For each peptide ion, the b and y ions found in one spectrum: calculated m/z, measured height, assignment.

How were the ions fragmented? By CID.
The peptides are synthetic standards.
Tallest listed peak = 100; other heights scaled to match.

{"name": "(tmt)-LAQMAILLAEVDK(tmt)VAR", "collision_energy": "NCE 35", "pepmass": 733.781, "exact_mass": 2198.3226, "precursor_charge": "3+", "peakList": [[351.745, 100, "y4²⁺"], [857.512, 57, "b6"], [1013.113, 55, "b15²⁺"], [929.045, 52, "y15²⁺"], [744.428, 47, "b5"], [970.596, 40, "b7"], [1116.657, 40, "y8"], [542.350, 36, "b3"], [1497.855, 30, "b12"], [673.390, 27, "b4"], [977.594, 27, "b14²⁺"], [458.793, 26, "y6²⁺"], [1045.620, 26, "y7"], [702.482, 24, "y4"], [928.060, 24, "b13²⁺"], [893.527, 22, "y14²⁺"], [1229.741, 20, "y9"], [916.578, 18, "y6"], [671.916, 17, "y10²⁺"], [829.497, 17, "y13²⁺"], [817.509, 16, "y5"], [1342.826, 16, "y10"], [615.374, 15, "y9²⁺"], [1083.680, 15, "b8"], [343.254, 14, "b1"], [1283.760, 13, "b10"], [558.832, 11, "y8²⁺"], [414.291, 10, "b2"], [763.977, 10, "y12²⁺"], [1154.717, 9, "b9"], [409.258, 5, "y5²⁺"], [523.314, 4, "y7²⁺"], [1455.910, 4, "y11"], [246.156, 3, "y2"], [1382.828, 3, "b11"], [345.224, 2, "y3"], [1526.947, 2, "y12"]]}

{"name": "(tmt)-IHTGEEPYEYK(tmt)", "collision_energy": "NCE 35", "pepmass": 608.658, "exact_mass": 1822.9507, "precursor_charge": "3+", "peakList": [[643.317, 100, "b9²⁺"], [539.339, 92, "y2"], [896.468, 84, "b6"], [464.753, 78, "y5²⁺"], [668.382, 62, "y3"], [448.737, 53, "b6²⁺"], [497.264, 52, "b7²⁺"], [928.498, 38, "y5"], [376.276, 37, "y1"], [724.848, 27, "b10²⁺"], [578.795, 26, "b8²⁺"], [831.445, 19, "y4"], [767.425, 16, "b5"], [480.313, 14, "b2"], [384.216, 13, "b5²⁺"], [581.361, 7, "b3"], [672.830, 6, "y9²⁺"], [529.274, 5, "y6²⁺"], [319.695, 3, "b4²⁺"], [343.254, 3, "b1"], [593.795, 3, "y7²⁺"], [638.382, 3, "b4"], [240.660, 2, "b2²⁺"], [291.184, 2, "b3²⁺"], [416.226, 2, "y4²⁺"], [1057.540, 2, "y6"], [270.173, 1, "y2²⁺"], [741.359, 1, "y10²⁺"]]}

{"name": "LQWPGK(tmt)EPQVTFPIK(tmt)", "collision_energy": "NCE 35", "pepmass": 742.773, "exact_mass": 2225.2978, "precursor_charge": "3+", "peakList": [[586.413, 100, "y3"], [900.045, 91, "y12²⁺"], [820.954, 84, "b12²⁺"], [696.896, 32, "b10²⁺"], [993.085, 28, "y13²⁺"], [834.529, 27, "y5"], [1068.604, 13, "b7"], [376.276, 10, "y1"], [579.858, 9, "y8²⁺"], [647.361, 9, "b9²⁺"], [933.597, 9, "y6"], [428.229, 7, "b3"], [489.360, 6, "y2"], [1158.708, 6, "y8"], [242.150, 5, "b2"], [534.806, 5, "b7²⁺"], [851.519, 5, "y11²⁺"], [823.008, 4, "y10²⁺"], [869.480, 4, "b13²⁺"], [747.419, 2, "b11²⁺"], [926.022, 2, "b14²⁺"], [939.561, 2, "b6"], [293.710, 1, "y3²⁺"], [367.244, 1, "y4²⁺"], [470.284, 1, "b6²⁺"], [525.282, 1, "b4"], [644.379, 1, "y9²⁺"]]}

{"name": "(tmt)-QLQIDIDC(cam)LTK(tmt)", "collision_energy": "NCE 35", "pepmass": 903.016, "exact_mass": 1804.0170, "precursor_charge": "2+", "peakList": [[827.482, 100, "b5"], [750.438, 95, "y4"], [1055.593, 82, "b7"], [978.549, 73, "y6"], [599.371, 55, "b3"], [1093.576, 47, "y7"], [865.465, 39, "y5"], [1206.660, 38, "y8"], [376.276, 36, "y1"], [1447.803, 31, "y10"], [712.456, 30, "b4"], [358.229, 29, "b1"], [1334.719, 25, "y9"], [1429.756, 25, "b10"], [471.313, 23, "b2"], [940.567, 22, "b6"], [489.778, 16, "y6²⁺"], [477.323, 13, "y2"], [590.407, 8, "y3"], [1215.624, 7, "b8"], [1328.708, 6, "b9"], [724.405, 3, "y10²⁺"], [433.236, 2, "y5²⁺"], [547.292, 1, "y7²⁺"], [603.834, 1, "y8²⁺"]]}

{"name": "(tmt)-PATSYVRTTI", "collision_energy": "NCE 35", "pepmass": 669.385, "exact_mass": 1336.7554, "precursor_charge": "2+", "peakList": [[502.790, 100, "b7²⁺"], [848.472, 55, "b6"], [603.838, 52, "b9²⁺"], [586.340, 49, "b4"], [749.403, 49, "b5"], [940.510, 42, "y8"], [553.314, 40, "b8²⁺"], [839.462, 31, "y7"], [398.260, 26, "b2"], [499.308, 23, "b3"], [589.367, 22, "y5"], [1011.547, 19, "y9"], [752.430, 14, "y6"], [490.298, 10, "y4"], [233.150, 4, "y2"], [327.223, 1, "b1"], [334.197, 1, "y3"], [1105.620, 1, "b8"]]}

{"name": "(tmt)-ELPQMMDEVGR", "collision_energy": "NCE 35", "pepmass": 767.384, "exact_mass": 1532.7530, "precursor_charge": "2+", "peakList": [[1062.471, 100, "y9"], [359.213, 53, "b1"], [1074.516, 53, "b7"], [472.297, 49, "b2"], [460.251, 44, "y4"], [331.209, 31, "y3"], [1175.555, 29, "y10"], [1203.559, 19, "b8"], [697.408, 18, "b4"], [828.449, 14, "b5"], [837.359, 8, "y7"], [959.489, 8, "b6"], [706.319, 6, "y6"], [1359.649, 6, "b10"], [575.278, 4, "y5"], [1302.627, 4, "b9"], [531.739, 2, "y9²⁺"], [569.350, 2, "b3"], [588.281, 2, "y10²⁺"], [965.418, 2, "y8"]]}

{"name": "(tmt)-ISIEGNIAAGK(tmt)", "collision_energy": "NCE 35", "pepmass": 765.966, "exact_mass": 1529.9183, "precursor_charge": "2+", "peakList": [[1188.679, 100, "y10"], [575.371, 93, "y4"], [859.520, 92, "y7"], [672.413, 85, "b4"], [988.562, 64, "y8"], [956.561, 60, "b7"], [504.334, 59, "y3"], [433.297, 53, "y2"], [1027.599, 49, "b8"], [843.477, 48, "b6"], [343.254, 44, "b1"], [430.286, 41, "b2"], [1098.636, 36, "b9"], [688.456, 33, "y5"], [543.370, 31, "b3"], [1101.646, 28, "y9"], [376.276, 16, "y1"], [729.434, 16, "b5"], [802.498, 15, "y6"], [1155.657, 11, "b10"], [344.731, 4, "y5²⁺"]]}

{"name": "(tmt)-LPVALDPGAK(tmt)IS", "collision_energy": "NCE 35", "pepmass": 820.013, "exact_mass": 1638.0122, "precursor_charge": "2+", "peakList": [[801.503, 100, "y6"], [838.524, 74, "b6"], [1296.772, 33, "y11"], [343.254, 25, "b1"], [767.492, 20, "b11²⁺"], [710.950, 8, "b10²⁺"], [916.530, 8, "y7"], [610.413, 7, "b4"], [648.890, 7, "y11²⁺"], [723.497, 7, "b5"], [539.375, 6, "b3"], [1029.614, 4, "y8"], [1100.651, 4, "y9"], [576.392, 3, "y3"], [647.429, 2, "y4"], [704.450, 2, "y5"], [440.307, 1, "b2"], [1063.635, 1, "b9"], [1199.720, 1, "y10"]]}

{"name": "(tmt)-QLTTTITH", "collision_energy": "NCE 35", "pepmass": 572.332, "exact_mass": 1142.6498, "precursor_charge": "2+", "peakList": [[988.588, 100, "b7"], [887.540, 54, "b6"], [257.124, 29, "y2"], [774.456, 26, "b5"], [370.208, 14, "y3"], [471.256, 13, "y4"], [673.352, 10, "y6"], [358.229, 8, "b1"], [786.436, 5, "y7"], [286.656, 2, "y5²⁺"]]}

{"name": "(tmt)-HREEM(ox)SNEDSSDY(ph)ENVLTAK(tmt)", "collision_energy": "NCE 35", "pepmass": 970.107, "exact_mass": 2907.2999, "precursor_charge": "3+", "peakList": [[687.301, 100, "b9²⁺"], [831.847, 98, "b12²⁺"], [661.445, 86, "y4"], [1124.439, 86, "b16²⁺"], [464.729, 77, "b5²⁺"], [548.361, 53, "y3"], [928.451, 48, "b5"], [1246.628, 32, "y8"], [874.556, 31, "y6"], [376.276, 30, "y1"], [1535.719, 30, "y11"], [447.313, 29, "y2"], [1017.883, 29, "b14²⁺"], [629.788, 28, "b8²⁺"], [760.513, 28, "y5"], [1074.904, 24, "b15²⁺"], [1180.981, 24, "b17²⁺"], [947.419, 22, "y14²⁺"], [953.362, 21, "b13²⁺"], [1258.568, 18, "b8"], [1267.023, 17, "b19²⁺"], [1003.599, 15, "y7"], [781.415, 12, "b4"], [890.398, 12, "y13²⁺"], [774.333, 10, "b11²⁺"], [652.373, 9, "b3"], [1373.595, 8, "b9"], [1448.687, 8, "y10"], [565.267, 7, "b7²⁺"], [730.817, 7, "b10²⁺"], [1361.655, 7, "y9"], [331.226, 6, "y4²⁺"], [523.330, 5, "b2"], [1129.526, 5, "b7"], [1650.746, 5, "y12"], [367.229, 4, "b1"], [391.211, 4, "b4²⁺"], [1231.505, 4, "b18²⁺"], [1064.453, 3, "y16²⁺"], [681.331, 2, "y9²⁺"], [1015.483, 2, "b6"], [1128.974, 2, "y17²⁺"], [1662.686, 2, "b12"], [1779.789, 2, "y13"], [1893.832, 2, "y14"], [502.303, 1, "y7²⁺"], [508.245, 1, "b6²⁺"], [1193.496, 1, "y18²⁺"], [1271.546, 1, "y19²⁺"], [1460.627, 1, "b10"], [1547.659, 1, "b11"]]}

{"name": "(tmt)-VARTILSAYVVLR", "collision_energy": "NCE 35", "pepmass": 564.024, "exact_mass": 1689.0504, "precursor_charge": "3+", "peakList": [[652.400, 100, "b10²⁺"], [701.935, 89, "b11²⁺"], [602.866, 37, "b9²⁺"], [807.472, 22, "y7"], [521.335, 20, "b8²⁺"], [758.477, 20, "b12²⁺"], [649.403, 16, "y5"], [486.340, 12, "y4"], [720.440, 12, "y6"], [278.692, 11, "b3²⁺"], [175.119, 10, "y1"], [288.203, 9, "y2"], [387.271, 9, "y3"], [329.239, 7, "b1"], [442.300, 7, "b6²⁺"], [920.556, 7, "y8"], [485.816, 6, "b7²⁺"], [681.417, 6, "y12²⁺"], [400.276, 5, "b2"], [1033.641, 4, "y9"], [1134.688, 4, "y10"], [385.758, 3, "b5²⁺"], [460.782, 3, "y8²⁺"], [657.424, 3, "b4"], [1303.794, 3, "b10"], [517.324, 2, "y9²⁺"], [556.377, 2, "b3"], [645.898, 2, "y11²⁺"], [1204.725, 2, "b9"], [325.205, 1, "y5²⁺"], [404.240, 1, "y7²⁺"], [770.509, 1, "b5"], [883.593, 1, "b6"], [970.625, 1, "b7"], [1041.662, 1, "b8"], [1402.862, 1, "b11"]]}